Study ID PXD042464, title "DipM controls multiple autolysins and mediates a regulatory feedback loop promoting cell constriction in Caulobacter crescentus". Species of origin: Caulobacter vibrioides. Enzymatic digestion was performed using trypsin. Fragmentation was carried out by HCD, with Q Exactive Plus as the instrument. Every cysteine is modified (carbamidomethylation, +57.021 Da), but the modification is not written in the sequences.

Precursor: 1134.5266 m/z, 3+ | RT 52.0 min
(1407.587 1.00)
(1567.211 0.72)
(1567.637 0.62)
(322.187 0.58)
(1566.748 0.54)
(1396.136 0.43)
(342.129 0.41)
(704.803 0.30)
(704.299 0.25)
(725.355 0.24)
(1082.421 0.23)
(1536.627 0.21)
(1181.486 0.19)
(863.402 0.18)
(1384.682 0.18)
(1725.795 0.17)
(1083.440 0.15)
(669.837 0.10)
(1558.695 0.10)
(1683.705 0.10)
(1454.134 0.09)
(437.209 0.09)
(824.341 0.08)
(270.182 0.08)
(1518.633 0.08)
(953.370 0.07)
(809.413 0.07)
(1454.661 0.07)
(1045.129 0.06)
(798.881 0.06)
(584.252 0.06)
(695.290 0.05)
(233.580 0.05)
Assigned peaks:
270.182 → b3
322.187 → y2
342.129 → internal PED
437.209 → y3
584.252 → internal PEVEE
695.290 → y5
704.299 → y11 2+
704.803 → y11 2+ isotope
809.413 → b8
824.341 → y6
953.370 → y7
1082.421 → y8
1181.486 → y9
1396.136 → y24 2+
1407.587 → y11
1518.633 → y12-H2O
1536.627 → y12
1683.705 → y13
Assignment: GIVPEDPTLRPASEAGQFEPEVEEEEEDFR (90%)
Mods: none
Formula: C147H221N37O56
Theoretical neutral mass: 3400.5583 Da
Mass error: -0.1 ppm
Matched intensity: 56%
Cleavages seen: 13 of 29
Residues whose order the peaks leave open: G1-V3, P4-D6, P7-T8, L9-Q17, P20-E21, F29-R30